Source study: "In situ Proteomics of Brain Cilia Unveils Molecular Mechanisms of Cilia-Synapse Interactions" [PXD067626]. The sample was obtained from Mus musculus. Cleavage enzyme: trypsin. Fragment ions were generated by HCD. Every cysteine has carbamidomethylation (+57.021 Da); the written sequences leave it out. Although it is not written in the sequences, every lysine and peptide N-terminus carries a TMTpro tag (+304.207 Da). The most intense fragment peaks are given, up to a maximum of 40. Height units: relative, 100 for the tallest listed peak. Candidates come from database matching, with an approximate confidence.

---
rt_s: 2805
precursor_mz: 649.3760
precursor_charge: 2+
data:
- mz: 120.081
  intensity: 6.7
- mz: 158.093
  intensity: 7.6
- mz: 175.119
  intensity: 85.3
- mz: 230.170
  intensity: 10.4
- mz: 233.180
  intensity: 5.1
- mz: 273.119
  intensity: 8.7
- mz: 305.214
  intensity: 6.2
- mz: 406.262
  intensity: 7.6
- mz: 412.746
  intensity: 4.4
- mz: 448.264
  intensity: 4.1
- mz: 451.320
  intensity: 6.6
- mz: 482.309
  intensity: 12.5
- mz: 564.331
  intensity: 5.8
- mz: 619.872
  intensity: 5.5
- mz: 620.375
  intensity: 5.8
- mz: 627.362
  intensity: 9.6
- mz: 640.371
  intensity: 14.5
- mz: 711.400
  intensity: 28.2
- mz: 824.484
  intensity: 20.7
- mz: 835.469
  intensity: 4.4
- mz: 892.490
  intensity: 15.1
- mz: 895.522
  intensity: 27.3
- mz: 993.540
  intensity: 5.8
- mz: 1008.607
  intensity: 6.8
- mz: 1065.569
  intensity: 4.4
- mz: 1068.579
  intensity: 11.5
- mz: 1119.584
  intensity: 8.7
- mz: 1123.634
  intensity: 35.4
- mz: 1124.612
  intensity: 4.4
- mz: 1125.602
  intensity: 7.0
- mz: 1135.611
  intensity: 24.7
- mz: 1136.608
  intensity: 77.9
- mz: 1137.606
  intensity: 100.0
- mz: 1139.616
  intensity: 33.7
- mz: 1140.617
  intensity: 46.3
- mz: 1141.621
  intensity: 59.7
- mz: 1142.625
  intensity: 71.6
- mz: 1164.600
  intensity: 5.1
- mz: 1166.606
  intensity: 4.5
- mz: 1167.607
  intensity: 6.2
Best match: TGTFIAIDR (tentative); alternatively TGTFIALDR (tentative)
Mass alone cannot separate the I and L versions.
Neutral mass: 1296.737 Da
Identified fragments under the best match:
m/z 175.119: y1
m/z 835.469: y7
m/z 892.490: y8
m/z 406.262: b1
m/z 564.331: b3
m/z 711.400: b4
m/z 824.484: b5
m/z 895.522: b6
m/z 1008.607: b7
m/z 1123.634: b8
m/z 158.093: y1-NH3
m/z 273.119: y2-NH3
m/z 640.371: precursor-H2O(2+)
m/z 120.081: imm F
m/z 305.214: whole tag